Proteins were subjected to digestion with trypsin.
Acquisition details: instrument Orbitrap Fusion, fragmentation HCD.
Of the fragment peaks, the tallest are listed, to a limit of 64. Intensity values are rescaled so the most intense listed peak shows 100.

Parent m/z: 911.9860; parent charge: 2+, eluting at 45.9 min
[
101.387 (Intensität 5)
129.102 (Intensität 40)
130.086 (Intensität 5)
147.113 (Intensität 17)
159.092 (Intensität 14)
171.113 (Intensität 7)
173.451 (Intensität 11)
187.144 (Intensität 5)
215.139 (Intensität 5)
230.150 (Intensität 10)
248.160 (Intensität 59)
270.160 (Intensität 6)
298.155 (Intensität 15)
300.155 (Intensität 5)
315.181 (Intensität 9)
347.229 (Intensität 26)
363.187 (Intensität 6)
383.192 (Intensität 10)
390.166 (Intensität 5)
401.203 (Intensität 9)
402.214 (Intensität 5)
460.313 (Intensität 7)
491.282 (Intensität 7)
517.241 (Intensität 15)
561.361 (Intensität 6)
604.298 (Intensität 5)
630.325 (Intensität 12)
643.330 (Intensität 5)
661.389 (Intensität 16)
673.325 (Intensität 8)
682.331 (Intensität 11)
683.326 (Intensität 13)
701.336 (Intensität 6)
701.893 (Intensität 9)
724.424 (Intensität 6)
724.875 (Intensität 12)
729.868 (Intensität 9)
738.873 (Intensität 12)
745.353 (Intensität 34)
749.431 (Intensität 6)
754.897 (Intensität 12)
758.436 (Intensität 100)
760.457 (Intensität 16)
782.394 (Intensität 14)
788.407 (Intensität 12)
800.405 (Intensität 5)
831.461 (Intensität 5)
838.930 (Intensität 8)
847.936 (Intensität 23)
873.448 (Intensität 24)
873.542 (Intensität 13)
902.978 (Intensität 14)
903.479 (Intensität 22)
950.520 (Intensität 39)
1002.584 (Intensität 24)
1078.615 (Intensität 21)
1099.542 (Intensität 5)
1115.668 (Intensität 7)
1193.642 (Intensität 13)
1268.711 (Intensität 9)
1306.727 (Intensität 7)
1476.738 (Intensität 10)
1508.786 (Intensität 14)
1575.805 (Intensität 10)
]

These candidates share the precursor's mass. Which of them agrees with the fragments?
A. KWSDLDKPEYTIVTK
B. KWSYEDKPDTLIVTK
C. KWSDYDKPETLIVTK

A

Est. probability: 0.99
Identified fragments: y2 (248.160), y1-H2O (129.102), y8 (950.520), b6 (745.353), y3 (347.229), b7 (873.448), y14 2+ (847.936), prec-H2O 2+ isotope (903.479), y9 (1078.615), y1 (147.113), b2-NH3 (298.155), b4 (517.241), prec-H2O 2+ (902.978), y13 (1508.786), immonium W (159.092), y10 (1193.642), b5 (630.325), b12 2+ (738.873), b13 2+ (788.407), y13 2+ (754.897), b11 2+ (682.331), b13 (1575.805), y2-H2O (230.150), b12 (1476.738), b2 (315.181), b12-H2O 2+ (729.868), b14 2+ (838.930), b11-H2O 2+ (673.325), y11 (1306.727), y4 (460.313), y5 (561.361), y6 (724.424), y1-NH3 (130.086), TI internal (215.139), b9 (1099.542), b3 (402.214), TI-CO internal (187.144), PEYTI internal (604.298), PEY internal (390.166)